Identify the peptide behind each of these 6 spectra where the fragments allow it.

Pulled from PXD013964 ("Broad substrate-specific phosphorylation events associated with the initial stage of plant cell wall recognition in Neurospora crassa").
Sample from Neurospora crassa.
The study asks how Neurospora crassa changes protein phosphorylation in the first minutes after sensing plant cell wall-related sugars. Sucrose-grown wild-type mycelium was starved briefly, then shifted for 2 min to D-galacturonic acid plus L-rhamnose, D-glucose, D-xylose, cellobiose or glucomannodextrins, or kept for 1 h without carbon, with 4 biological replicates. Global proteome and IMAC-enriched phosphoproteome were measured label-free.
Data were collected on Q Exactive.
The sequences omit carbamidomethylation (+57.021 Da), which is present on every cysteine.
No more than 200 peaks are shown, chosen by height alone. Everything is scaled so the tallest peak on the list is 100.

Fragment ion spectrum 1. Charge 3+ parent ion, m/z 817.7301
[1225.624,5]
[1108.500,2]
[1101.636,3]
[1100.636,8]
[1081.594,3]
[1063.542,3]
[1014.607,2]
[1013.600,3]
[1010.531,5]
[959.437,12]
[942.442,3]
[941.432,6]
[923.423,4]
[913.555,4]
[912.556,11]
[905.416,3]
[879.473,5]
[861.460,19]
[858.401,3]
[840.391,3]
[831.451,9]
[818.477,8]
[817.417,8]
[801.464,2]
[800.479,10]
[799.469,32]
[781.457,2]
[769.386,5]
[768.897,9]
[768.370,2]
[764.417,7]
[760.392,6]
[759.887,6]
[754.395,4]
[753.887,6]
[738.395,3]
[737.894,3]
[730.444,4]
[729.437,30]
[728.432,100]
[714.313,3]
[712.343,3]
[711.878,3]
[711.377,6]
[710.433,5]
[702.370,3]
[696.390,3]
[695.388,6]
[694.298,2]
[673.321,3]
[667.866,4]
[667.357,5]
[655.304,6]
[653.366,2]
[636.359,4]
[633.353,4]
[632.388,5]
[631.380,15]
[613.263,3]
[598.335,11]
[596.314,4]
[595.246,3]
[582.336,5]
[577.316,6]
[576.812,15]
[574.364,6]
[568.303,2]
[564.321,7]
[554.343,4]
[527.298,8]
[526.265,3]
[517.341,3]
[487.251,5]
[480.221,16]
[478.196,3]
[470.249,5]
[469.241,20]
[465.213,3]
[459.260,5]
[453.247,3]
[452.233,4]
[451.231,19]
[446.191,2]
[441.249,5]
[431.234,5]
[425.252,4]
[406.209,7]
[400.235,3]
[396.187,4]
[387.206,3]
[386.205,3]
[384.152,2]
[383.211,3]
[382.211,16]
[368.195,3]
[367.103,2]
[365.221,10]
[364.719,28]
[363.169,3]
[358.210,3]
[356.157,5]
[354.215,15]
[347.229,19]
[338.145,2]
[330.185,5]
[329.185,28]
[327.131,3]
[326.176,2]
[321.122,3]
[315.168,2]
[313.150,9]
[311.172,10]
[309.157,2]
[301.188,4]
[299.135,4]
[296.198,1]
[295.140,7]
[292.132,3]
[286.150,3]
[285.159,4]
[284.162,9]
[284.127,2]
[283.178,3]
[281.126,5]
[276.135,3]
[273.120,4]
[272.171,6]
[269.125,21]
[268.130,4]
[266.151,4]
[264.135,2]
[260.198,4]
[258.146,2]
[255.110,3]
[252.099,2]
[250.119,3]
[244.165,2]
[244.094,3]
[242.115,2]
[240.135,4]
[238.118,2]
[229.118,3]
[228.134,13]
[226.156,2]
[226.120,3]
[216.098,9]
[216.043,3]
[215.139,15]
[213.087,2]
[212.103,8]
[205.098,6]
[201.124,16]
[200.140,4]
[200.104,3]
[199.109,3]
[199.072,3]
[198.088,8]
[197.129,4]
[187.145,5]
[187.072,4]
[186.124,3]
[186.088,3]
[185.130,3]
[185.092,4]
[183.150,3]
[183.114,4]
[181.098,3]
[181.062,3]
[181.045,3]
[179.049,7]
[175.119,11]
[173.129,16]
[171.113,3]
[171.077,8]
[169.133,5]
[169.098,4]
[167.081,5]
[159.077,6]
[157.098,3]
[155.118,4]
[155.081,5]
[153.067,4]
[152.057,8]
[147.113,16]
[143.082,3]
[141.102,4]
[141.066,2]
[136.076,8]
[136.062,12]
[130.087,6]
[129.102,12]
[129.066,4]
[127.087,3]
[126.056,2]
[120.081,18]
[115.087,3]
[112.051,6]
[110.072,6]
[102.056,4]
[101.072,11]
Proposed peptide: GGITGTGEGQTPS(+79.97)QSTLAPGGGISIK
Estimated probability: 0.65
Alternatives: GGITGTGEGQT(+79.97)PSQSTLAPGGGISIK (confidence 0.20); GGITGTGEGQTPSQS(+79.97)TLAPGGGISIK (confidence 0.10)
The doubt is over which residue is modified.
Explained peaks, assuming the first: 728.43 y8; 799.47 y9; 729.44 y8+i; 364.72 y8²⁺; 329.19 b4; 269.13 int(PGGG); 469.24 b6-H2O; 347.23 y3; 382.21 int(PGGGI); 147.11 y1; 631.38 y7; 228.13 b3; 959.44 b11; 129.10 y1-H2O; 101.07 Q immonium; 912.56 y10; 800.48 y9+i; 365.22 y8²⁺+i; 311.17 b4-H2O; 216.10 int(GTG); 212.10 int(PGG); 198.09 int(GTG-H2O); 1100.64 y12; 130.09 y1-NH3; 941.43 b11-H2O; 655.30 b8-H2O; 574.36 y6; 459.26 a6; 487.25 b6; 330.19 b4+i; 632.39 y7+i; 470.25 b6-H2O+i; 730.44 y8+2i; 240.14 int(GIS-H2O); 301.19 a4; 102.06 E immonium; 200.14 a3; 913.56 y10+i; 285.16 int(GGGI); 260.20 y2; 840.39 b10-H2O; 386.21 b5; 400.24 y9²⁺; 942.44 b11-H2O+i; 1013.60 y11; 368.20 b5-H2O; 673.32 b8; 1101.64 y12+i; 244.09 int(GEG); 358.21 a5; 526.27 b7-H2O; 383.21 int(PGGGI)+i; 517.34 y5; 226.12 int(APG); 1063.54 y23-H3PO4²⁺; 858.40 b10; 781.46 y9-H2O; 1014.61 y11+i; 315.17 int(GGIS); 258.15 int(GIS)

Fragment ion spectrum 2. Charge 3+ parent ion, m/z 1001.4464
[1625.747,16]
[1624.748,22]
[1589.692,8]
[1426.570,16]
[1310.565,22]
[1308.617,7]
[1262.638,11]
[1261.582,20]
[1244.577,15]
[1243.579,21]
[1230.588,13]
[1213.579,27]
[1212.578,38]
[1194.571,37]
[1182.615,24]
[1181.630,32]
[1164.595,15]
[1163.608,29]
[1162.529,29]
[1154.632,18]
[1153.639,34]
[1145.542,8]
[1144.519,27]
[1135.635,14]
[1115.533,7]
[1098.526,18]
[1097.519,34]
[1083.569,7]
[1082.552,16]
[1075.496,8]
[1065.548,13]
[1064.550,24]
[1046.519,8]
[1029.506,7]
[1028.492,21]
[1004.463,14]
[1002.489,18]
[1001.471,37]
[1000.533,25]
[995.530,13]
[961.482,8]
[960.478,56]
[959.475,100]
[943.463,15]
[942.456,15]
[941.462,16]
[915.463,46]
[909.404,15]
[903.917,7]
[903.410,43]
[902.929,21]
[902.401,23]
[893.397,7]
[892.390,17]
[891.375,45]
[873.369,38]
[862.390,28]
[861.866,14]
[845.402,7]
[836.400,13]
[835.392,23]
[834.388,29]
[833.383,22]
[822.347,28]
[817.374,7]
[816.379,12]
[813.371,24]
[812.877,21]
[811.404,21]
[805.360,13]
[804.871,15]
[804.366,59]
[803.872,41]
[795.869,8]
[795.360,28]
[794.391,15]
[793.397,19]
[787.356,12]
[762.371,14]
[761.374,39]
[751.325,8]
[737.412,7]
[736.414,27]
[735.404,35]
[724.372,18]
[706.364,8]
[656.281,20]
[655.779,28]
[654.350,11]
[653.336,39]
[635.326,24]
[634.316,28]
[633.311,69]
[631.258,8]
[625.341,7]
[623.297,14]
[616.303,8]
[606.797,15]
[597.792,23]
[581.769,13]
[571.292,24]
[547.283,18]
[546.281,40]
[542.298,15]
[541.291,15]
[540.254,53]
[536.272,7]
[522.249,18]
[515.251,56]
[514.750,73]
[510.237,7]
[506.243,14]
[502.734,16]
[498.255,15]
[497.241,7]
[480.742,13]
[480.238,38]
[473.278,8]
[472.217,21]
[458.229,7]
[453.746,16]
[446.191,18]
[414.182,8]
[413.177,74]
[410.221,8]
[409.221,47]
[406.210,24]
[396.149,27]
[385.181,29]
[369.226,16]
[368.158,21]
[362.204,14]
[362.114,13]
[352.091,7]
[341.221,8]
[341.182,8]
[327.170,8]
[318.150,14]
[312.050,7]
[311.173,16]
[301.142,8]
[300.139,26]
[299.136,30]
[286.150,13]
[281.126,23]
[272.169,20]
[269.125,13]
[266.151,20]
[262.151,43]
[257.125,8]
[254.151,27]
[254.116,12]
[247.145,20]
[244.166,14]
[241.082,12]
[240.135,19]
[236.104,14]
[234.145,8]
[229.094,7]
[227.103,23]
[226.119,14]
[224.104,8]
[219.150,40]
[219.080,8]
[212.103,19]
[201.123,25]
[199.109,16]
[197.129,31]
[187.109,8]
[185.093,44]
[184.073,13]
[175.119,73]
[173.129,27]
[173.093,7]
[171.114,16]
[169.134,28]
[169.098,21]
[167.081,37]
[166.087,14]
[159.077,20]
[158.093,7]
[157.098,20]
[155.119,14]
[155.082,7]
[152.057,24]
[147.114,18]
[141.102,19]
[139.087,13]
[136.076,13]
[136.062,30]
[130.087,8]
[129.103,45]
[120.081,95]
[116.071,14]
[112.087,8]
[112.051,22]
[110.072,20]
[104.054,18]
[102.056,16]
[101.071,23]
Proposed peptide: no peptide assigned

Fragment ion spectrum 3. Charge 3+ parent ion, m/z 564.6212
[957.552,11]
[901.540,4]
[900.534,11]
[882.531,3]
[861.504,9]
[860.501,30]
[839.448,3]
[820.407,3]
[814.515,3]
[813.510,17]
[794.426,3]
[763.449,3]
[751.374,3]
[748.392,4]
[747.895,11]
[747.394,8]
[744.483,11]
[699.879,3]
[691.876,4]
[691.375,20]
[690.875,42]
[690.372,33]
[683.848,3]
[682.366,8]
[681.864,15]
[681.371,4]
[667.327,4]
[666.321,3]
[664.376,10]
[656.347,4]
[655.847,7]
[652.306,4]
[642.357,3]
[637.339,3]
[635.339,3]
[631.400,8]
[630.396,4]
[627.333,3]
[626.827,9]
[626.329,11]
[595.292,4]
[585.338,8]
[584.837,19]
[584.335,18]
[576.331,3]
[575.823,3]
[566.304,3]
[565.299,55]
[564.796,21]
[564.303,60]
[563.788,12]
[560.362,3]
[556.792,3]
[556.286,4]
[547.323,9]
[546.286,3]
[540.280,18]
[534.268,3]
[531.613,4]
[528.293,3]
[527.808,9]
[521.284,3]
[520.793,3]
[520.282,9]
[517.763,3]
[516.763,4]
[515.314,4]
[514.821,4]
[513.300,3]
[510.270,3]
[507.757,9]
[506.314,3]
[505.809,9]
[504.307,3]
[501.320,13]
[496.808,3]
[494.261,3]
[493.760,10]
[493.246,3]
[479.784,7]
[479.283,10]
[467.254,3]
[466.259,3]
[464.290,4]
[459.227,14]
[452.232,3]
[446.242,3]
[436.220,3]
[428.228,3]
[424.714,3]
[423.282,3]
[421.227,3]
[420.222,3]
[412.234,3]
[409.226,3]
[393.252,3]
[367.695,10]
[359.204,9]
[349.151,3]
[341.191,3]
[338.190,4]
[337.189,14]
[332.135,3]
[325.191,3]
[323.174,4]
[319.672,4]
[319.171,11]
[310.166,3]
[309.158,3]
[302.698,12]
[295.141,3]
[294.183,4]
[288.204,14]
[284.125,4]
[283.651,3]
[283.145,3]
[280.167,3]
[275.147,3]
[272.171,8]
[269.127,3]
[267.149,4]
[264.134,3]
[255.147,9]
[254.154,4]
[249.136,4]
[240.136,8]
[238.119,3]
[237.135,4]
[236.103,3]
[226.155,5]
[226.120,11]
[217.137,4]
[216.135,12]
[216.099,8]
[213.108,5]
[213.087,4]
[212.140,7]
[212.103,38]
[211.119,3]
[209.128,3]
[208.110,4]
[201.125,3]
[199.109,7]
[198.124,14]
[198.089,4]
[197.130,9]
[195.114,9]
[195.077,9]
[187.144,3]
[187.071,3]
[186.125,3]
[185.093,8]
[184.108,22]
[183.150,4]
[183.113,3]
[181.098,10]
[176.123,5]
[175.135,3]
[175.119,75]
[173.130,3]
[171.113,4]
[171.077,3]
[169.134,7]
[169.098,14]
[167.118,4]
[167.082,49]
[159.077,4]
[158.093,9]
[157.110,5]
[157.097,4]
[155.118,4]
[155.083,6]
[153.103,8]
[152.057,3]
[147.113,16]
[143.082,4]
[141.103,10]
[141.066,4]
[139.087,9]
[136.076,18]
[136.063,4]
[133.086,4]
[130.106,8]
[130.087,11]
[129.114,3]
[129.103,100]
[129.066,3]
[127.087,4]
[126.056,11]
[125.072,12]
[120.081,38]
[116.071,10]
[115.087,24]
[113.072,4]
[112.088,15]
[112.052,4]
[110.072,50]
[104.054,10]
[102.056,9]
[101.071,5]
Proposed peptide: SKSS(+79.97)PAPPPVYPTKR
Estimated probability: 0.55
Alternatives: SKS(+79.97)SPAPPPVYPTKR (confidence 0.35); S(+79.97)KSSPAPPPVYPTKR (confidence 0.10)
The doubt is over which residue is modified.
Explained peaks, assuming the first: 175.12 y1; 860.50 y7; 136.08 Y immonium; 540.28 b6-H3PO4; 112.09 R-NH3 immonium; 198.12 b2-H2O; 501.32 y4; 216.14 b2; 957.55 y8; 319.17 b7-H3PO4²⁺; 479.28 y8²⁺; 367.70 b8-H3PO4²⁺; 664.38 y5; 861.50 y7+i; 527.81 y9²⁺; 158.09 y1-NH3; 199.11 b2-NH3; 479.78 y8²⁺+i; 176.12 y1+i; 157.11 y1-H2O; 143.08 b3-H2O²⁺; 294.18 int(PPV); 319.67 b7-H3PO4²⁺+i; 217.14 b2+i; 129.11 R immonium; 763.45 y6; 637.34 b7-H3PO4

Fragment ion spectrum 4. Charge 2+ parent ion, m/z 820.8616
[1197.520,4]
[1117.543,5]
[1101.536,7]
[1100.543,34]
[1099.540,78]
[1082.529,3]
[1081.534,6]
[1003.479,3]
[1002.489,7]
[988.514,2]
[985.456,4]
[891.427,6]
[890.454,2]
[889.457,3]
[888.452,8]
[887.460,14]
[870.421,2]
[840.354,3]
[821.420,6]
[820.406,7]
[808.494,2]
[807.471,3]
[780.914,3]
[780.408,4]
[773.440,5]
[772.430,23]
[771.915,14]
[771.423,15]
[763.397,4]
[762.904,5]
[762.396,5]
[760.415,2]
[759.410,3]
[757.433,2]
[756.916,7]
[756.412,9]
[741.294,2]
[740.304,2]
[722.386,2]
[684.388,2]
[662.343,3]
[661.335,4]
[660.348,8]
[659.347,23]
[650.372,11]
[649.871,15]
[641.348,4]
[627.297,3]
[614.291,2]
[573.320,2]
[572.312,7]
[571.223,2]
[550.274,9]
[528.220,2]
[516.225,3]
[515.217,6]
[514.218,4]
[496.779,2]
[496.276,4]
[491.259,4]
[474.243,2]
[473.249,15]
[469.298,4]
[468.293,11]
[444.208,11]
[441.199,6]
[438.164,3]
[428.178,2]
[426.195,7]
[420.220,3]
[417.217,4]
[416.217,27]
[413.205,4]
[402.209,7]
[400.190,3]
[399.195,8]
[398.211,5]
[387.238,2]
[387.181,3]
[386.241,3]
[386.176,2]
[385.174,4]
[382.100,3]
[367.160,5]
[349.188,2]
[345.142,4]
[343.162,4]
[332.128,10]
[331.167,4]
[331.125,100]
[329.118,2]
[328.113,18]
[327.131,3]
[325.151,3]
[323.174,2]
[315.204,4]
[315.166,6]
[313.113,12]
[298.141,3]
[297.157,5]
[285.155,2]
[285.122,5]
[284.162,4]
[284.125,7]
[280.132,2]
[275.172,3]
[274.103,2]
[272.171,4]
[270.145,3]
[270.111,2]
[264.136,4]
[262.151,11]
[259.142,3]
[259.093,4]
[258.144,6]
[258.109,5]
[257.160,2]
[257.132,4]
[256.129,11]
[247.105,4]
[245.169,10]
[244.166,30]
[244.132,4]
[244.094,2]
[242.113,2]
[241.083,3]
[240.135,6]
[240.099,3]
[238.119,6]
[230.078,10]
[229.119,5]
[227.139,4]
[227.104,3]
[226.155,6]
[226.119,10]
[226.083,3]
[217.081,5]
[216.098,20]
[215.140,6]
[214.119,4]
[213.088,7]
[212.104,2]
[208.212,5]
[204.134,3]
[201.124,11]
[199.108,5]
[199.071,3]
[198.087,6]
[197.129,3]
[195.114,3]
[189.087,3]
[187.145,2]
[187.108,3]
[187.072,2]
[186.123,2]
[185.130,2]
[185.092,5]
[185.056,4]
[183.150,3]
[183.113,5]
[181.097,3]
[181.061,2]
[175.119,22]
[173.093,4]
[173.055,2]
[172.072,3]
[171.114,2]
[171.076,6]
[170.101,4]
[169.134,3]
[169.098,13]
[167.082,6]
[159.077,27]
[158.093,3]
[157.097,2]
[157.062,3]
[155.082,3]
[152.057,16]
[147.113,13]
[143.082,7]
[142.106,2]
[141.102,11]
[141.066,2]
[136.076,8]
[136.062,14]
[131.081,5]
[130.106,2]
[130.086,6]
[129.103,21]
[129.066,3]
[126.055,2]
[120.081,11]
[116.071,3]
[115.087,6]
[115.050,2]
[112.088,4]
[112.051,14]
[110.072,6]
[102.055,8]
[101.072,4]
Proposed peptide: TGGDIPDDISVAAS(+79.97)SR
Estimated probability: 0.75
Alternatives: TGGDIPDDISVAASS(+79.97)R (confidence 0.20)
The doubt is over which residue is modified.
Explained peaks, assuming the first: 331.13 b4; 1099.54 y11-H3PO4; 1100.54 y11-H3PO4+i; 159.08 b2; 416.22 a5; 659.35 y7-H3PO4; 772.43 y8-H3PO4; 175.12 y1; 216.10 b3; 328.11 int(PDD); 473.25 y5-H3PO4; 887.46 y9-H3PO4; 169.10 int(SV-H2O); 313.11 b4-H2O; 201.12 int(IS); 262.15 y2; 444.21 b5; 332.13 b4+i; 230.08 int(GGD); 550.27 y11-H3PO4²⁺; 888.45 y9-H3PO4+i; 660.35 y7-H3PO4+i; 426.20 b5-H2O; 213.09 int(PD); 1002.49 y10-H3PO4; 1101.54 y11-H3PO4+2i; 402.21 y4-H3PO4; 572.31 y6-H3PO4; 143.08 int(AA); 198.09 b3-H2O; 240.14 int(SVA-H2O); 115.09 int(AA-CO); 441.20 int(DIPD); 258.14 int(SVA); 229.12 int(DI); 131.08 a2; 773.44 y8-H3PO4+i; 185.09 int(PD-CO); 183.11 int(IS-H2O); 417.22 a5+i; 112.09 R-NH3 immonium; 1197.52 y11; 170.10 int(SV-H2O)+i; 343.16 int(GGDI); 158.09 y1-NH3; 889.46 y9-H3PO4+2i; 1003.48 y10-H3PO4+i; 627.30 int(PDDISV); 187.11 int(SV); 329.12 int(PDD)+i; 573.32 y6-H3PO4+i; 141.07 b2-H2O; 740.30 y7-NH3; 571.22 y5; 890.45 y9-H3PO4+3i; 171.11 int(VA); 173.06 int(GD); 115.05 int(GG)

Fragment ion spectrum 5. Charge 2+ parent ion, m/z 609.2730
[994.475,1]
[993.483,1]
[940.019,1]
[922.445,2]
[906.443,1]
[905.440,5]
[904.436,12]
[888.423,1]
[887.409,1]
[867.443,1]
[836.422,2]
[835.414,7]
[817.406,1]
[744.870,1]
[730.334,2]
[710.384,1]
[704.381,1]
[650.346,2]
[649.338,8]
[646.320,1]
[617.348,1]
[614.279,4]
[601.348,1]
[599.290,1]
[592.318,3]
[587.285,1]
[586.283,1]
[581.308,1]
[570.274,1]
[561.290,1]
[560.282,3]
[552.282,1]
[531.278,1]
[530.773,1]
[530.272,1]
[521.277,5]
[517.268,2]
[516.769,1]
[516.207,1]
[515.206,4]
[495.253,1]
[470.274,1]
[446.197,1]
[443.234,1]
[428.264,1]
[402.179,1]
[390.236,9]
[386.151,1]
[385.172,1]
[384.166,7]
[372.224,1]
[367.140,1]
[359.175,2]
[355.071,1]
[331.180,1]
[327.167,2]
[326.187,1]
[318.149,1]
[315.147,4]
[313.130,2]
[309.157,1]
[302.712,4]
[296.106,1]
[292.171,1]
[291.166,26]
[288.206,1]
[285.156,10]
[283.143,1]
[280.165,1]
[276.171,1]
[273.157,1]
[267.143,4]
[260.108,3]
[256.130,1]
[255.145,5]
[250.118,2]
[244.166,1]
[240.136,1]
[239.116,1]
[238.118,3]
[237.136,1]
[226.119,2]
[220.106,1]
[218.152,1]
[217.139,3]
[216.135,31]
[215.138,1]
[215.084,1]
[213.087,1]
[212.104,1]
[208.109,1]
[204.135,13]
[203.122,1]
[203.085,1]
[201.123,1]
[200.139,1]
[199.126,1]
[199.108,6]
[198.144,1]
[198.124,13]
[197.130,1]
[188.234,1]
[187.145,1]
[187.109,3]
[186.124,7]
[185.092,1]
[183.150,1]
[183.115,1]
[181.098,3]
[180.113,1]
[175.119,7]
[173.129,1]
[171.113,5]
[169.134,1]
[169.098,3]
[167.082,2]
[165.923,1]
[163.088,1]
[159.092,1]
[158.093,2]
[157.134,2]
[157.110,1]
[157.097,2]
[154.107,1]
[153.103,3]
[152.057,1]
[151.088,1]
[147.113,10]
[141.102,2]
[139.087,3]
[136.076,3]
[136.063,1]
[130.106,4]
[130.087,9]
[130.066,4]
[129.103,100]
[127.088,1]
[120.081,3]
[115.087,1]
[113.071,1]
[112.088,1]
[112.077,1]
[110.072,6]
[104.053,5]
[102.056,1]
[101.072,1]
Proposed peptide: SKS(+79.97)WGAMVSGK
Estimated probability: 0.85
Alternatives: S(+79.97)KSWGAMVSGK (confidence 0.15)
The doubt is over which residue is modified.
Modified residues: phosphorylation on S3 | Theoretical neutral mass: 1216.5312 Da | Precursor error: +0.2 ppm
Explained peaks, assuming the first: 129.10 y1-H2O; 216.14 b2; 291.17 y3; 198.12 b2-H2O; 204.14 y2; 904.44 y9-H3PO4; 285.16 b3-H3PO4; 147.11 y1; 390.24 y4; 130.09 y1-NH3; 649.34 y7; 835.41 y8; 186.12 y2-H2O; 199.11 b2-NH3; 521.28 y5; 905.44 y9-H3PO4+i; 104.05 M immonium; 130.11 y1-H2O+i; 315.15 int(WGA); 187.11 y2-NH3; 217.14 b2+i; 592.32 y6; 260.11 int(GAM); 560.28 prec-H3PO4²⁺; 730.33 b7-H3PO4; 359.18 int(GAMV); 836.42 y8+i; 650.35 y7+i; 273.16 y3-H2O; 159.09 W immonium; 292.17 y3+i; 906.44 y9-H3PO4+2i; 318.15 int(MVS); 296.11 int(KS(+79.97)); 817.41 y8-H2O; 599.29 b6-H3PO4; 372.22 y4-H2O; 199.13 b2-H2O+i; 203.09 int(AM); 516.77 y10-H3PO4²⁺

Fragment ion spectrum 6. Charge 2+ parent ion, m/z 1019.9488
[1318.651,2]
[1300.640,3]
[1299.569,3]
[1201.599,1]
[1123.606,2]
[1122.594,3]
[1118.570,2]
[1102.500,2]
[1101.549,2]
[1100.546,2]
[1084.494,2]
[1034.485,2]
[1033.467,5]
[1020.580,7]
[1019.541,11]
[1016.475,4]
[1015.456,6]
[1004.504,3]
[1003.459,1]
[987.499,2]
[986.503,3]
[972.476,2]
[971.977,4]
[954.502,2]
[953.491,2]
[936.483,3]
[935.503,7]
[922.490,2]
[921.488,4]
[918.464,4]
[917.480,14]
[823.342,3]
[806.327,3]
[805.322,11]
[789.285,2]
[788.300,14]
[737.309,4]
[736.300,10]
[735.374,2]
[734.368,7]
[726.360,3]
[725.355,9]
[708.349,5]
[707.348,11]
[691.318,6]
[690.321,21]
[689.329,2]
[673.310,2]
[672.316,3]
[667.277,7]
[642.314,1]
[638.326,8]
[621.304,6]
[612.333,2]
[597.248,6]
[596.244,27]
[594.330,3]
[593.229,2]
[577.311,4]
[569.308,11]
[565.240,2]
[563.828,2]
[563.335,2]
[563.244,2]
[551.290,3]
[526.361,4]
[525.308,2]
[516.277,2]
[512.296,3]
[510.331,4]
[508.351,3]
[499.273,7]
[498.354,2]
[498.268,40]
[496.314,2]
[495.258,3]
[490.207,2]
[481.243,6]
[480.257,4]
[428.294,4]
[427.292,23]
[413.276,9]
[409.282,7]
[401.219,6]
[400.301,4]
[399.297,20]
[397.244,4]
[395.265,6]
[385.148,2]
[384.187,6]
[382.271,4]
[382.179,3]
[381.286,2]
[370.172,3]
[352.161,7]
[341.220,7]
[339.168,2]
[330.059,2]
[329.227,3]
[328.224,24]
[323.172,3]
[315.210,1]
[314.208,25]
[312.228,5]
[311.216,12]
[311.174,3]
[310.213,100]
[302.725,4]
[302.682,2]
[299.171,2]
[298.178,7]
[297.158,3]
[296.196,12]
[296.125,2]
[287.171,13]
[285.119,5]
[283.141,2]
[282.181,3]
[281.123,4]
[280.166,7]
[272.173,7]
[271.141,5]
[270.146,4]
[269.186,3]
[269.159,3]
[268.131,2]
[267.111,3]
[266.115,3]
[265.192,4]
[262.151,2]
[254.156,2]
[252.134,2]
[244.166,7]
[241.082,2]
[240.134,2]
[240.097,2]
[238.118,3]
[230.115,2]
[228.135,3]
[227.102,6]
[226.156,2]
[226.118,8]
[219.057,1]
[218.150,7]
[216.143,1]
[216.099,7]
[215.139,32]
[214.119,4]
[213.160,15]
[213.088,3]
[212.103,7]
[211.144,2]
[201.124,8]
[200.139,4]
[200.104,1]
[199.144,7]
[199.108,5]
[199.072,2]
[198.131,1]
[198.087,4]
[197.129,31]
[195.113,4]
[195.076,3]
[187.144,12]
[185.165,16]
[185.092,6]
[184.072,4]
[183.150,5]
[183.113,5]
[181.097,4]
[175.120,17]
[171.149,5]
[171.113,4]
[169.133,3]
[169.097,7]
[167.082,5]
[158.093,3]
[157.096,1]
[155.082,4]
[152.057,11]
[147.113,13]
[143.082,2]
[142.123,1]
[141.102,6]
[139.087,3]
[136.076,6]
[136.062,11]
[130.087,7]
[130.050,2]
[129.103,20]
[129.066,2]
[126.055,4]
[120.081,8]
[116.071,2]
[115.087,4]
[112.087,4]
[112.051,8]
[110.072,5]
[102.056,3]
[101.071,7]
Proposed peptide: LTLVVTNS(+79.97)PLSS(+79.97)APNS(+79.97)AK
Estimated probability: 0.60
Alternatives: LTLVVTNS(+79.97)PLS(+79.97)SAPNS(+79.97)AK (confidence 0.15); LTLVVT(+79.97)NSPLSS(+79.97)APNS(+79.97)AK (confidence 0.10); LTLVVT(+79.97)NS(+79.97)PLSSAPNS(+79.97)AK (confidence 0.05)
The doubt is over which residue is modified.
Explained peaks, assuming the first: 310.21 b3-H2O; 498.27 y5-H3PO4; 215.14 b2; 197.13 b2-H2O; 596.24 y5; 314.21 int(TLV); 328.22 b3; 427.29 b4; 399.30 a4; 129.10 y1-H2O; 185.17 int(LV-CO); 213.16 int(LV); 287.17 y3-H3PO4; 147.11 y1; 311.22 b3-H2O+i; 296.20 int(TLV-H2O); 187.14 a2; 569.31 y6-H3PO4; 736.30 y7-H3PO4; 413.28 int(TLVV); 201.12 y2-NH3; 130.09 y1-NH3; 212.10 int(PN); 169.10 int(AP); 667.28 y6; 216.10 int(TN); 298.18 int(PLS); 409.28 b4-H2O; 499.27 y5-H3PO4+i; 199.14 int(VV); 280.17 int(PLS-H2O); 218.15 y2; 141.10 int(AP-CO); 401.22 y4-H3PO4; 597.25 y5+i; 183.15 int(PL-CO); 1033.47 y10-H3PO4; 171.15 int(VV-CO); 312.23 int(LVV); 526.36 b5; 400.30 a4+i; 428.29 b4+i; 200.14 y2-H2O; 737.31 y7-H3PO4+i; 198.09 int(TN-H2O); 823.34 y8-H3PO4; 329.23 b3+i; 508.35 b5-H2O; 385.15 y3; 283.14 int(APN); 211.14 int(PL); 1034.49 y10-H3PO4+i; 315.21 int(TLV)+i; 216.14 b2+i; 198.13 b2-H2O+i